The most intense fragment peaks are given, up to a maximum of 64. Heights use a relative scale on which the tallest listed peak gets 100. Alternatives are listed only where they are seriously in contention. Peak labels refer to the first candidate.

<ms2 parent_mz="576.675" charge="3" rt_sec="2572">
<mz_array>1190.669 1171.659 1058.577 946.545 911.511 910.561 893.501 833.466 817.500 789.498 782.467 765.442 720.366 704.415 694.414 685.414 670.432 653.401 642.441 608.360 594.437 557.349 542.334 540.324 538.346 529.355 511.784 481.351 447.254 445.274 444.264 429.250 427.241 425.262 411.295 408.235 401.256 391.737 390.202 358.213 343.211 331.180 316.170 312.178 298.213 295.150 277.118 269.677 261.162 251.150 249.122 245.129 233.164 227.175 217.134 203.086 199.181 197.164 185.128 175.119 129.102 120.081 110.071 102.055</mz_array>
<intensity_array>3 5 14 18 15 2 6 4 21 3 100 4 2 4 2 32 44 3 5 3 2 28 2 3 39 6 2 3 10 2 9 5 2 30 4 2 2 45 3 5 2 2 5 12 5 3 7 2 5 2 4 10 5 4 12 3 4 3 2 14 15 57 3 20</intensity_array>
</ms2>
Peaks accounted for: 175.12 y1 +R, 312.18 y2 +H, 425.26 y3 +I, 538.35 y4 +I, 269.68 y4^2, 685.41 y5 +F, 343.21 y5^2, 782.47 y6 +P, 391.74 y6^2, 911.51 y7 +E, 1058.58 y8 +F, 1171.66 y9 +L, 331.18 b3 +KMA, 444.26 b4 +L, 557.35 b5 +I, 670.43 b6 +L, 817.50 b7 +F, 946.55 b8 +E, 1190.67 b10 +PF, 295.15 y2-17, 408.24 y3-17, 261.16 y4-17^2, 765.44 y6-17, 893.50 y7-18, 447.25 y7-18^2, 427.24 b4-17, 540.32 b5-17, 653.40 b6-17, 529.36 a5, 642.44 a6, 185.13 int(AL), 199.18 int(LI-28), 203.09 int(MA), 217.13 int(PF-28), 227.18 int(LI), 245.13 int(PF), 249.12 int(FE-28), 251.15 int(IH), 277.12 int(FE), 298.21 int(ALI), 316.17 int(MAL), 358.21 int(PFI), 390.20 int(LFE), 411.30 int(ALIL), 429.25 int(MALI), 102.06 imm(E), 110.07 imm(H), 120.08 imm(F)
Candidate peptides:
#1 KMALILFEPFIIHR (secure)
Molecular formula: C84H134N20O17S
Matched intensity: 92%
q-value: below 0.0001
Protein's organism: Akkermansia muciniphila
Order taken from the database: K1-A3

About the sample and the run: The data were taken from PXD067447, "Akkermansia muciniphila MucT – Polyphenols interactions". The sample was prepared from Akkermansia muciniphila ATCC BAA-835. The sample was digested using trypsin. For these measurements the instrument was Orbitrap Exploris 480 and fragmentation was done by HCD.